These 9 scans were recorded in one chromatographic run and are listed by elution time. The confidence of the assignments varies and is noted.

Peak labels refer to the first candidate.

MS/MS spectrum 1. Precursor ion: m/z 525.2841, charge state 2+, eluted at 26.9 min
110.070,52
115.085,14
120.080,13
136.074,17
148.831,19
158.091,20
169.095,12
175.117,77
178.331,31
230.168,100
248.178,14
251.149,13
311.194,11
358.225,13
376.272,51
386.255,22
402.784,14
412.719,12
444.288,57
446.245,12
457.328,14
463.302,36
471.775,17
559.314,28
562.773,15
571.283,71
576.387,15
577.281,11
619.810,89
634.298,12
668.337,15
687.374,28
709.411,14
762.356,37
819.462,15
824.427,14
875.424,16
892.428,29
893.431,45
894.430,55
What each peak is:
m/z 175.117: y1 +R
m/z 446.245: b2 +[+229.1629]-SE
m/z 577.281: b3 +M
m/z 634.298: b4 +G
m/z 762.356: b5 +Q
m/z 875.424: b6 +L
m/z 158.091: y1-NH3
m/z 230.168: whole tag
Candidate: [+229.1629]-SEMGQLR (prob. 90%)
Modified residues: a TMT 6/10/11-plex tag on the N-terminus
Explained intensity: 25%
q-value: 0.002
Residues the ladder does not order: S1-E2

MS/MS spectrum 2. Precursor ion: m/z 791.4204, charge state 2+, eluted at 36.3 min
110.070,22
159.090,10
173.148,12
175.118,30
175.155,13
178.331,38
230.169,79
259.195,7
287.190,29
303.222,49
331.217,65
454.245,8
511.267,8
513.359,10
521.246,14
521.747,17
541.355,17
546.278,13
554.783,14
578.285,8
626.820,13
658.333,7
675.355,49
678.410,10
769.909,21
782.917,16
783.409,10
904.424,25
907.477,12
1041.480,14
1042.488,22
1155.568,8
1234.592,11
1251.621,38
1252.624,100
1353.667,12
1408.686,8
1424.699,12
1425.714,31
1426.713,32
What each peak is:
m/z 175.118: y1 +R
m/z 675.355: y5
m/z 904.424: y7 +ND
m/z 1041.480: y8 +H
m/z 521.246: y8^2+
m/z 1251.621: y10 +PL
m/z 331.217: b1 +[+229.1629]-T
m/z 541.355: b3 +PL
m/z 678.410: b4 +H
m/z 907.477: b6 +ND
m/z 454.245: b6^2+
m/z 511.267: b7^2+ +N
m/z 554.783: b8^2+ +S
m/z 658.333: y5-NH3
m/z 1234.592: y10-NH3
m/z 303.222: a1
m/z 513.359: a3
m/z 110.070: imm(H)
m/z 159.090: imm(W)
m/z 230.169: whole tag
m/z 521.747: y8^2+ 13C
Candidate: [+229.1629]-TPLHNDNSWIR (prob. 99%)
Modified residues: a TMT 6/10/11-plex tag on the N-terminus
Explained intensity: 56%
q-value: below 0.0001
Residues the ladder does not order: P2-L3, N5-D6, W9-I10

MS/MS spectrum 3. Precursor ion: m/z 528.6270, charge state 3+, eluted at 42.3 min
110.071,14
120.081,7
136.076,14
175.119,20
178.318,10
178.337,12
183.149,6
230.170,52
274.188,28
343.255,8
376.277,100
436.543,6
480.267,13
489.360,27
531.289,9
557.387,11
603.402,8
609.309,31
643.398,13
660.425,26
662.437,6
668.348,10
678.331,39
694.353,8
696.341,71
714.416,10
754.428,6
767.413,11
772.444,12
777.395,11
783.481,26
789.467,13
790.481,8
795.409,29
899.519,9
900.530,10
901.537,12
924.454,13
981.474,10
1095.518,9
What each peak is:
m/z 376.277: y1 +K[+229.1629]
m/z 489.360: y2 +I
m/z 603.402: y3 +N
m/z 660.425: y4 +G
m/z 789.467: y5 +E
m/z 480.267: b2 +[+229.1629]-SY
m/z 609.309: b3 +E
m/z 696.341: b4 +S
m/z 795.409: b5 +V
m/z 924.454: b6 +E
m/z 981.474: b7 +G
m/z 1095.518: b8 +N
m/z 643.398: y4-NH3
m/z 772.444: y5-NH3
m/z 678.331: b4-H2O
m/z 777.395: b5-H2O
m/z 668.348: a4
m/z 767.413: a5
m/z 136.076: imm(Y)
m/z 230.170: whole tag
Candidate: [+229.1629]-SYESVEGNIK[+229.1629] (prob. 99%)
Modified residues: a TMT 6/10/11-plex tag on the N-terminus and a TMT 6/10/11-plex tag on K10
Explained intensity: 70%
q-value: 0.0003
Residues the ladder does not order: S1-Y2

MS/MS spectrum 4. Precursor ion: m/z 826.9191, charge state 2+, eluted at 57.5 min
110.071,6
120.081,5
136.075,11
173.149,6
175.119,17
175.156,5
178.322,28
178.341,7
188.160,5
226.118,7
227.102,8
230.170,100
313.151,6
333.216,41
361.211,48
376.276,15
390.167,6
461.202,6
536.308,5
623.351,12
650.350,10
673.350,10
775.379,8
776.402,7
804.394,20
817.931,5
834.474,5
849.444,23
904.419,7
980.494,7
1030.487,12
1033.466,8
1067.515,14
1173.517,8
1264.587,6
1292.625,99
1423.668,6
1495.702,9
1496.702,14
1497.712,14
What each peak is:
m/z 175.119: y1 +R
m/z 623.351: y5
m/z 849.444: y7 +PE
m/z 980.494: y8 +M
m/z 1067.515: y9 +S
m/z 1292.625: y11 +PQ
m/z 361.211: b1 +[+229.1629]-M
m/z 673.350: b4 +PQS
m/z 804.394: b5 +M
m/z 1030.487: b7 +PE
m/z 1264.587: b9 +YA
m/z 333.216: a1
m/z 776.402: a5
m/z 226.118: internal-PQ
m/z 227.102: internal-PE
m/z 313.151: internal-PQS
m/z 390.167: internal-PEY
m/z 461.202: internal-PEYA
m/z 136.075: imm(Y)
m/z 230.170: whole tag
Candidate: [+229.1629]-MPQSMPEYALTR (prob. 99%)
Modified residues: a TMT 6/10/11-plex tag on the N-terminus
Explained intensity: 72%
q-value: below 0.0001
Residues the ladder does not order: P2-Q3, P6-E7, Y8-A9, L10-T11

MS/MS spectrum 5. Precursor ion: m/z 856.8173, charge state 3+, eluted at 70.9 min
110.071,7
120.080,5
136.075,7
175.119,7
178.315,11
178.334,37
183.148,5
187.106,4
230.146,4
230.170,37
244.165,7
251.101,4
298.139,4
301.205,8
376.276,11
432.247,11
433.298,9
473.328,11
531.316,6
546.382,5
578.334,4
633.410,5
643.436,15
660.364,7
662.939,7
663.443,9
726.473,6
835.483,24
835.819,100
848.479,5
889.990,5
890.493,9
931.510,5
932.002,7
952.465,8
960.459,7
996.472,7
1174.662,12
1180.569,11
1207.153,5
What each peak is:
m/z 376.276: y1 +K[+229.1629]
m/z 433.298: y2 +G
m/z 546.382: y3 +L
m/z 643.436: y4 +P
m/z 301.205: b1 +[+229.1629]-A
m/z 432.247: b2 +M
m/z 531.316: b3 +V
m/z 660.364: b4 +E
m/z 952.465: b6 +YE
m/z 1180.569: b8 +ID
m/z 889.990: b11^2+ +LQK[+229.1629]
m/z 726.473: y5-CH4SO
m/z 835.483: precursor-CH4SO^3+
m/z 136.075: imm(Y)
m/z 230.170: whole tag
m/z 890.493: b11^2+ 13C
Candidate: [+229.1629]-AMVEYEIDLQK[+229.1629]M[+15.9949]PLGK[+229.1629] (prob. 99%)
Modified residues: a TMT 6/10/11-plex tag on the N-terminus, a TMT 6/10/11-plex tag on K11, oxidation on M12 and a TMT 6/10/11-plex tag on K16
Explained intensity: 39%
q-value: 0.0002
Residues the ladder does not order: Y5-E6, I7-D8, L9-K11

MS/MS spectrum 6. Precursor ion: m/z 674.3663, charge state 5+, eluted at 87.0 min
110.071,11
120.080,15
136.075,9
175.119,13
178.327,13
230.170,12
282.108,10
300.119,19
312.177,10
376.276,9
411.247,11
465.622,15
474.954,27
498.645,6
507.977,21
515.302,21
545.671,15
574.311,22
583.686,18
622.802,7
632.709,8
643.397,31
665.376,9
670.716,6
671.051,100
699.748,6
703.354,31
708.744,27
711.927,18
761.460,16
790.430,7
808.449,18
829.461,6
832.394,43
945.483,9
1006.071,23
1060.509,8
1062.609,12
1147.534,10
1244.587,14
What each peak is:
m/z 175.119: y1 +R
m/z 312.177: y2 +H
m/z 411.247: y3 +V
m/z 574.311: y4 +Y
m/z 703.354: y5 +E
m/z 832.394: y6 +E
m/z 945.483: y7 +I
m/z 1060.509: y8 +D
m/z 1147.534: y9 +S
m/z 1244.587: y10 +P
m/z 622.802: y10^2+
m/z 515.302: b3 +[+229.1629]-GLD
m/z 829.461: b6 +ISN
m/z 643.397: b8^2+ +VK[+229.1629]
m/z 711.927: b9^2+ +H
m/z 474.954: b9^3+
m/z 761.460: b10^2+ +V
m/z 507.977: b10^3+
m/z 545.671: b11^3+ +I
m/z 583.686: b12^3+ +N
m/z 632.709: b13^3+ +F
m/z 1006.071: b14^2+ +D
m/z 671.051: b14^3+
m/z 1062.609: b15^2+ +L
m/z 708.744: b15^3+
m/z 808.449: b18^3+ +PSD
m/z 282.108: internal-PSD-H2O
m/z 300.119: internal-PSD
m/z 110.071: imm(H)
m/z 120.080: imm(F)
m/z 136.075: imm(Y)
m/z 230.170: whole tag
Candidate: [+229.1629]-GLDISNVK[+229.1629]HVINFDLPSDIEEYVHR (prob. 99%)
Modified residues: a TMT 6/10/11-plex tag on the N-terminus and a TMT 6/10/11-plex tag on K8
Explained intensity: 90%
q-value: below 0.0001
Residues the ladder does not order: G1-D3, I4-N6, V7-K8

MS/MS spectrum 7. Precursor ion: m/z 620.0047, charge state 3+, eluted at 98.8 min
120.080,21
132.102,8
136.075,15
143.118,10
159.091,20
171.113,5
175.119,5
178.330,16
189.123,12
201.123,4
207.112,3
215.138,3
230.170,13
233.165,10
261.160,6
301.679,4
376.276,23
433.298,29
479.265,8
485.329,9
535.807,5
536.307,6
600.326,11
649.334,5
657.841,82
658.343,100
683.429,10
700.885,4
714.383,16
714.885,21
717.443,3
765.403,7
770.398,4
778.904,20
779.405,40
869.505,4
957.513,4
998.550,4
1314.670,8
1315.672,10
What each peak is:
m/z 132.102: y1 +L
m/z 189.123: y2 +G
m/z 957.513: b6
m/z 479.265: b6^2+
m/z 535.807: b7^2+ +L
m/z 600.326: b8^2+ +E
m/z 1314.670: b9 +D
m/z 657.841: b9^2+
m/z 714.383: b10^2+ +L
m/z 778.904: b11^2+ +E
m/z 171.113: y2-H2O
m/z 770.398: y7-H2O
m/z 230.170: whole tag
m/z 536.307: b7^2+ 13C
m/z 658.343: b9^2+ 13C
m/z 714.885: b10^2+ 13C
m/z 1315.672: b9 13C
Candidate: [+229.1629]-RALEEELEDLELGL (prob. 99%)
Modified residues: a TMT 6/10/11-plex tag on the N-terminus
Explained intensity: 56%
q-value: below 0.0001
Residues the ladder does not order: R1-E6

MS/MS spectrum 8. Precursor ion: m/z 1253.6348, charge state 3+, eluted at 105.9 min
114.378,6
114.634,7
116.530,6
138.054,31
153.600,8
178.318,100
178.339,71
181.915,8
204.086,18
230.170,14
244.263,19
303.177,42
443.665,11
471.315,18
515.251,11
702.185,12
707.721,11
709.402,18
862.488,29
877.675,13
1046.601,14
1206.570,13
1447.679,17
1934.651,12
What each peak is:
m/z 303.177: y2 +QR
m/z 515.251: y4 +PD
m/z 1206.570: y10
m/z 1447.679: y13 +GAL
m/z 471.315: b2 +[+229.1629]-LQ
m/z 862.488: b5 +LYD
m/z 1046.601: b7 +LA
m/z 230.170: whole tag
Candidate: [+229.1629]-LQLYDLASGNLLETIDAHDGALWSMSLSPDQR (prob. 60%)

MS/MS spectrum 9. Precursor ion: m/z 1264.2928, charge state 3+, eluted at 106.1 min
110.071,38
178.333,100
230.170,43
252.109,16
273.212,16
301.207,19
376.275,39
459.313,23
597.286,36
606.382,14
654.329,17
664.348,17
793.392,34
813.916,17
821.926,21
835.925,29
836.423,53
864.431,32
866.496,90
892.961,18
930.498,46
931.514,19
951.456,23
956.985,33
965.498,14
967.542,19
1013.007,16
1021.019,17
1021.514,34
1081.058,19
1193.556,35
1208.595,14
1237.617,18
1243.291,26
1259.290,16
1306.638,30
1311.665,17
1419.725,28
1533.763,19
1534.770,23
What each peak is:
m/z 376.275: y1 +K[+229.1629]
m/z 930.498: y5
m/z 301.207: b1 +[+229.1629]-A
m/z 664.348: b4 +SFE
m/z 793.392: b5 +E
m/z 864.431: b6 +A
m/z 951.456: b7 +S
m/z 1193.556: b9 +NQ
m/z 1306.638: b10 +L
m/z 1419.725: b11 +I
m/z 1533.763: b12 +N
m/z 835.925: b13^2+ +H
m/z 956.985: b15^2+ +IE
m/z 1021.019: b16^2+ +Q
m/z 1208.595: b19^2+ +FLD
m/z 459.313: y2-CH4SO
m/z 606.382: y3-CH4SO
m/z 866.496: y5-CH4SO
m/z 967.542: y6-CH4SO
m/z 273.212: a1
m/z 252.109: internal-NH
m/z 110.071: imm(H)
m/z 230.170: whole tag
m/z 836.423: b13^2+ 13C
m/z 1021.514: b16^2+ 13C
m/z 1534.770: b12 13C
Candidate: [+229.1629]-ASFEEASNQLINHIEQFLDTNETPYFM[+15.9949]K[+229.1629] (prob. 99%)
Modified residues: a TMT 6/10/11-plex tag on the N-terminus, oxidation on M27 and a TMT 6/10/11-plex tag on K28
Explained intensity: 69%
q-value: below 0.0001
Residues the ladder does not order: S2-E4, N8-Q9, I14-E15, F17-D19, T20-T23, P24-M27

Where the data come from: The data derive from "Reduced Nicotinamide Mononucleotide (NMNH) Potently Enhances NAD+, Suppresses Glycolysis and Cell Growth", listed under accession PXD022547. Material from Homo sapiens was analysed. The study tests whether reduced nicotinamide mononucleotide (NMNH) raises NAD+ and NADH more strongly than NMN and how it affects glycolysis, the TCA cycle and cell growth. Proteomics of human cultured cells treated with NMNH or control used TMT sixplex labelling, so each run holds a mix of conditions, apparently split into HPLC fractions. The proteins underwent trypsin digestion. The instrument was Orbitrap Fusion Lumos, and the fragmentation method was HCD.